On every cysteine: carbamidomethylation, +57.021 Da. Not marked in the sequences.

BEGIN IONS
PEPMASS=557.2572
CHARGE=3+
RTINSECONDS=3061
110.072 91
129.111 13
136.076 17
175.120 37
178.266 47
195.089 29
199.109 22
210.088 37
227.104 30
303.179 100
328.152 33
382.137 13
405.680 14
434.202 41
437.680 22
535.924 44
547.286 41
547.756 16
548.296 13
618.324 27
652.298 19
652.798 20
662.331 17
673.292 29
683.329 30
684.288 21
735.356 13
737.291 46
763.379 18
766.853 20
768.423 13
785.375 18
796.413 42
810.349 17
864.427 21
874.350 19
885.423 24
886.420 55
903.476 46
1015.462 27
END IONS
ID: HGFNVGALHGDM[Oxidation]DQR
Match confidence: firm, 99%
Molecular formula: C69H104N24O23S; Theoretical neutral mass: 1668.7427 Da; Error: +4.2 ppm; Explained intensity: 46%; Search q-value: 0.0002; Source protein: DEAD-box ATP-dependent RNA helicase RhpA (rhlE1, Q2K7Z1); Organism: Rhizobium etli; Neutral mass: 1668.750 Da; Order taken from the database: F3-A7, G10-D13
Identified fragments:
ion	m/z
imm H	110.072
y1	175.120
b2	195.089
y2	303.179
y7-64^2	405.680
y7^2	437.680
precursor-64^3	535.924
y6-64	673.292
b7	683.329
y6	737.291
y14^2	766.853
a8	768.423
b8	796.413
y7-64	810.349
y7	874.350

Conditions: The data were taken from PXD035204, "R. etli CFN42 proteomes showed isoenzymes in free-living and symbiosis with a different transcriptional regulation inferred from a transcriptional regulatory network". Species sampled: Rhizobium etli CFN 42. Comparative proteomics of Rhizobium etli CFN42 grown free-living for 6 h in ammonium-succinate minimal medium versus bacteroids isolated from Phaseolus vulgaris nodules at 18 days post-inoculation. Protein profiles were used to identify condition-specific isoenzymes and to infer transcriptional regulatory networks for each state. The sample: strain: CFN42; material: bacteroids from root nodules; setting: symbiosis with Phaseolus vulgaris; time: 18 days post-inoculation. Proteins were cut into peptides with trypsin. Instrument: LTQ; fragmentation: HCD.